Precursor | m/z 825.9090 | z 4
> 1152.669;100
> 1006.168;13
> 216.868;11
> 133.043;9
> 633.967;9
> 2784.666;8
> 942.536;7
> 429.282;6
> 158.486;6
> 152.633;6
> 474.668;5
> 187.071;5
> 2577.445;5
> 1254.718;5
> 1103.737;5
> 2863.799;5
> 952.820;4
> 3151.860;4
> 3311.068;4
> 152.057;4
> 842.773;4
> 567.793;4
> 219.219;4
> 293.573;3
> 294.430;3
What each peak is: imm(C(cam)) at 133.043; b2 at 187.071; y4 at 429.282; y9 at 942.536; y11 at 1152.669
Shortlist: {"EGVC(cam)GSDGLNMNGKNGLAC(cam)ITPISALNQPGKK": "60%"}
Precursor neutral mass: 3299.607 Da

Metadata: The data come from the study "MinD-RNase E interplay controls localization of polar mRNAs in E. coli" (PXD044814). The material is from Escherichia coli. Experimental condition: strain: chi1488 (minicell-producing); material: minicells (cell poles); extract: anti-GFP pull-down of MS2-GFP-bound RNA, on-bead tryptic digest. The proteins underwent trypsin digestion. Instrument = Q Exactive Plus. The software merged each recognised isotope cluster into one peak at charge 1.